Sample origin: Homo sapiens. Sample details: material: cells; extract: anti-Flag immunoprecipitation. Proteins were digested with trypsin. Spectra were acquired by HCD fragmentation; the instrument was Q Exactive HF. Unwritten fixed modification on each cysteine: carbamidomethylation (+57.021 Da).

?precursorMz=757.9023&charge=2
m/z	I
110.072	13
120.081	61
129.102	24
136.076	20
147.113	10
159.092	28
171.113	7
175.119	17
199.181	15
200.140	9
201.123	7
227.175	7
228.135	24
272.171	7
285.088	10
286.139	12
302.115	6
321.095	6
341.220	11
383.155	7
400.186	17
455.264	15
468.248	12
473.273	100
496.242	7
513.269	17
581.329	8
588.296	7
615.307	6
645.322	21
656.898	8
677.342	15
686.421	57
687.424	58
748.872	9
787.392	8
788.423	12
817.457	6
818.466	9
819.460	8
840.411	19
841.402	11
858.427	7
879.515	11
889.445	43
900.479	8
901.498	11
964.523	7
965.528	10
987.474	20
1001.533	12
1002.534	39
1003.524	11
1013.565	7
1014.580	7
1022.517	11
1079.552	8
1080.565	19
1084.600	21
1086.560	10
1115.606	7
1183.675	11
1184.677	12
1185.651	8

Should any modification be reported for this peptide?
No, nothing to report.

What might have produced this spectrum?
GDINLLMLGDPGTAK - very high, 99%

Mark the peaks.
147.11 [y1] | 473.27 [y5] | 588.30 [y6] | 645.32 [y7] | 889.45 [y9] | 1002.53 [y10] | 1115.61 [y11] | 286.14 [b3] | 400.19 [b4] | 513.27 [b5] | 129.10 [y1-H2O] | 200.14 [y2-H2O] | 201.12 [y2-NH3] | 455.26 [y5-H2O] | 383.16 [b4-NH3] | 496.24 [b5-NH3] | 341.22 [INL internal]